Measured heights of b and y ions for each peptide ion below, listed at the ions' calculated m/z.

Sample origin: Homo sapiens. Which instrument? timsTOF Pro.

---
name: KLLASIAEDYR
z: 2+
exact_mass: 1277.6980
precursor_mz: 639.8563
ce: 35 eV
m_z: [338.1823, 355.2704, 426.3075, 453.2092, 513.3395, 582.2518, 653.2889, 766.3730, 826.5033, 853.4050, 924.4421, 941.5302, 1037.5262, 1150.6102]
ab: [77, 40, 52, 97, 43, 100, 87, 77, 86, 37, 30, 26, 40, 26]
ion: ["y2", "b3", "b4", "y3", "b5", "y4", "y5", "y6", "b8", "y7", "y8", "b9", "y9", "y10"]

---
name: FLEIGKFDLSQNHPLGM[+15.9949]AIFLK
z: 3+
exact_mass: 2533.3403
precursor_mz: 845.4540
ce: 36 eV
m_z: [260.1969, 261.1598, 390.2024, 407.2653, 475.7527, 503.2864, 503.2937, 520.3494, 560.3079, 571.8232, 591.3865, 628.8446, 688.4028, 692.8739, 696.8615, 736.3900, 738.4219, 765.3910, 792.9319, 795.4433, 813.9174, 835.4713, 850.4454, 870.4594, 898.9702, 908.5274, 923.9797, 950.4982, 972.4879, 988.0271, 1005.5801, 1008.0064, 1016.5378, 1063.5823, 1064.5485, 1073.0798, 1137.6012, 1138.0826, 1142.6390, 1194.1432, 1194.6246, 1392.7158]
ab: [29, 41, 100, 45, 15, 27, 63, 14, 15, 16, 8, 23, 7, 12, 24, 42, 8, 47, 18, 4, 15, 12, 26, 21, 20, 9, 30, 18, 29, 35, 29, 52, 41, 3, 28, 33, 4, 47, 3, 15, 19, 24]
ion: ["y2", "b2", "b3", "y3", "b8^2", "b4", "y9^2", "y4", "b5", "y10^2", "y5", "y11^2", "b6", "y12^2", "b12^2", "y13^2", "y6", "b13^2", "y14^2", "y7", "b14^2", "b7", "y15^2", "b15^2", "b16^2", "y8", "y16^2", "b8", "b17^2", "y17^2", "y9", "b18^2", "y18^2", "b9", "b19^2", "y19^2", "y20^2", "b20^2", "y10", "y21^2", "b21^2", "b12"]

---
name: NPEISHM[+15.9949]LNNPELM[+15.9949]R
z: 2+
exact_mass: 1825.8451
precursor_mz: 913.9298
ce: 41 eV
m_z: [341.1456, 435.2384, 454.2296, 541.2617, 661.3338, 678.3206, 775.3767, 825.3560, 889.4196, 938.4400, 1002.5037, 1052.4829, 1149.5391, 1166.5259, 1373.6300]
ab: [39, 97, 45, 22, 72, 12, 27, 100, 11, 36, 13, 27, 47, 11, 45]
ion: ["b3", "y3", "b4", "b5", "y5", "b6", "y6", "b7", "y7", "b8", "y8", "b9", "y9", "b10", "y11"]

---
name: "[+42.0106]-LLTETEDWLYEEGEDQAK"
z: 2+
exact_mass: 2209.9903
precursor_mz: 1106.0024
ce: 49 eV
m_z: [346.2085, 461.2354, 499.2762, 590.2780, 600.3239, 647.2995, 729.3665, 776.3421, 844.3934, 905.3847, 1030.4728, 1068.4480, 1143.5569, 1181.5321, 1367.6113, 1611.6809]
ab: [49, 38, 100, 57, 71, 59, 51, 71, 80, 69, 13, 89, 32, 83, 13, 13]
ion: ["y3", "y4", "b4", "y5", "b5", "y6", "b6", "y7", "b7", "y8", "b8", "y9", "b9", "y10", "y11", "y13"]

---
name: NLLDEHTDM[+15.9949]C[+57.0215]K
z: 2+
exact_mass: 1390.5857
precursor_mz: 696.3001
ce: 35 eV
m_z: [228.1343, 307.1435, 341.2183, 454.1789, 456.2453, 569.2058, 585.2878, 670.2535, 722.3468, 807.3124, 936.3550, 1051.3820, 1085.4568, 1164.4659, 1245.4874]
ab: [43, 57, 26, 69, 37, 31, 10, 100, 65, 46, 42, 67, 12, 11, 11]
ion: ["b2", "y2", "b3", "y3", "b4", "y4", "b5", "y5", "b6", "y6", "y7", "y8", "b9", "y9", "b10"]

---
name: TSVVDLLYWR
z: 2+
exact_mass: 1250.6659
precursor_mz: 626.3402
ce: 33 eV
m_z: [502.2508, 524.2616, 637.3456, 750.4297, 865.4567, 964.5251]
ab: [91, 26, 59, 58, 100, 26]
ion: ["b5", "y3", "y4", "y5", "y6", "y7"]